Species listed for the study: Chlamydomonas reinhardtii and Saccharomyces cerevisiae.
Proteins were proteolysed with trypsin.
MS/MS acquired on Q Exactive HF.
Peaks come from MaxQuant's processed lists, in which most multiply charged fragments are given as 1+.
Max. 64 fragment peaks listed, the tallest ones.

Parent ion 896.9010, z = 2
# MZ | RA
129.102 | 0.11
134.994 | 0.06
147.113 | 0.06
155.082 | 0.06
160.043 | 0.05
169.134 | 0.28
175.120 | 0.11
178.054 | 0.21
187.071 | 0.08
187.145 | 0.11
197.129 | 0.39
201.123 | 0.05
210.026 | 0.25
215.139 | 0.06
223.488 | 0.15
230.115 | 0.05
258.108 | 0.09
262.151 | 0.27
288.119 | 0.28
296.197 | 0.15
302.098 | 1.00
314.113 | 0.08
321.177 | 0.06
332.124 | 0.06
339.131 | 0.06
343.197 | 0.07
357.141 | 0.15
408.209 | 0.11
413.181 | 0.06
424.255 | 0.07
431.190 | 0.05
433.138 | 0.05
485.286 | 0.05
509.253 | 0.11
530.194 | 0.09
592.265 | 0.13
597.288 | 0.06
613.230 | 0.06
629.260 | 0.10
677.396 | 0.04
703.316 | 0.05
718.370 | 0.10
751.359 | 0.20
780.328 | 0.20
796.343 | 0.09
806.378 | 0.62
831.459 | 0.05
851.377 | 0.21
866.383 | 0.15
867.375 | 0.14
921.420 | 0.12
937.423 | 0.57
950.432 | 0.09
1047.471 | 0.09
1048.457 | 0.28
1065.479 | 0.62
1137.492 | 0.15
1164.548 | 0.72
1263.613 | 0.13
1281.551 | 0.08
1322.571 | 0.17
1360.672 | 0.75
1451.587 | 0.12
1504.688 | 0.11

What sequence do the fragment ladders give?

The precursor appears at m/z 896.9010 with charge 2+; its neutral mass is 1791.787 Da.

y ions, from the C-terminus, starting at water plus a proton (19.018):
y1 147.113: +128.095 = K
y3 321.177: +174.064 = a mass that would fit A + C, or S + S
y4 408.209: +87.032 = S
y5 509.253: +101.044 = T
y7 751.359: +242.106 = a mass that would fit N + Q
y8 866.383: +115.024 = D
y9 937.423: +71.040 = A
y10 1065.479: +128.056 = Q
y11 1164.548: +99.069 = V
y12 1263.613: +99.065 = V
y13 1360.672: +97.059 = P
Gap between the last y ion and the whole peptide (MH+): 432.12 = residues not identified by this step

b-ion series, N-terminus onward, starting at 1.007 (a proton):
b? 187.071: +186.064 = a mass that would fit W, or A + D, or E + G
b? 302.098: +115.027 = D
b? 433.138: +131.040 = M
b? 530.194: +97.056 = P
b? 629.260: +99.066 = V

Partial sequence: (186.064 Da)DMPVVQAD(242.106 Da)TS(174.064 Da)K.

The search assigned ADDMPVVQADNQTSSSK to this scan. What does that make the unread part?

- AD: calculated 186.064, observed 186.064
- NQ: calculated 242.102, observed 242.106
- SS: calculated 174.064, observed 174.064
Calculated mass 1791.795 Da; observed 1791.787 Da.

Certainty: very strong, 99%
Peak annotations: 302.098 is b3, 1360.672 is y13, 1164.548 is y11, 1065.479 is y10, 937.423 is y9, 197.129 is int PV, 1048.457 is y10-17, 169.134 is int PV-28, 751.359 is y7, 296.197 is int PVV, 866.383 is y8, 1263.613 is y12, 129.102 is y1-18, 509.253 is y5, 408.209 is y4, 629.260 is b6, 530.194 is b5, 1047.471 is y10-18, 187.071 is b2, 424.255 is int PVVQ, 321.177 is y3, 147.113 is y1, 433.138 is b4, 230.115 is int QT, 431.190 is int NQTS